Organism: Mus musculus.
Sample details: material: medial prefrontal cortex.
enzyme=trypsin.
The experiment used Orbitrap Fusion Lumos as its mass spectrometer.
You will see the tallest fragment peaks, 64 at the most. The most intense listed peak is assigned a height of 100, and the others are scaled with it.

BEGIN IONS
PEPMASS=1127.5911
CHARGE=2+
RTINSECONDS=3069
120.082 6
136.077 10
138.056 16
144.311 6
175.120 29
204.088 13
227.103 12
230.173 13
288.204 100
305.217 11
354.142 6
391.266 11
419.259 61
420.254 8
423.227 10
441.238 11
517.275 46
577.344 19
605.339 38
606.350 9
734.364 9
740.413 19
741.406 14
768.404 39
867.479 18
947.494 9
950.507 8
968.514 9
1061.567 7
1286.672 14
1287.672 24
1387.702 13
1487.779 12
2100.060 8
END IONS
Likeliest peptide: (tmtpro)-NWYVTPEITITDNDLR (confident, 99%)
Modifications: a TMTpro tag on the N-terminus; Precursor mass error: +3.3 ppm; Intensity explained: 75%; Source protein: Apical junction component 1 homolog (Ajm1, A2AJA9); Taxon: Mus musculus; Observed mass: 2253.168 Da
Assigned peaks: y1 = 175.12; y2 = 288.20; y4 = 517.28; y8 = 947.49; y11 = 1286.67; y12 = 1387.70; b1 = 419.26; b2 = 605.34; b3 = 768.40; b4 = 867.48; b5 = 968.51; b5-H2O = 950.51; a1 = 391.27; a2 = 577.34; a3 = 740.41; int(PE) = 227.10; int(TPEI) = 441.24; Imm-Y = 136.08; cleaved tag = 305.22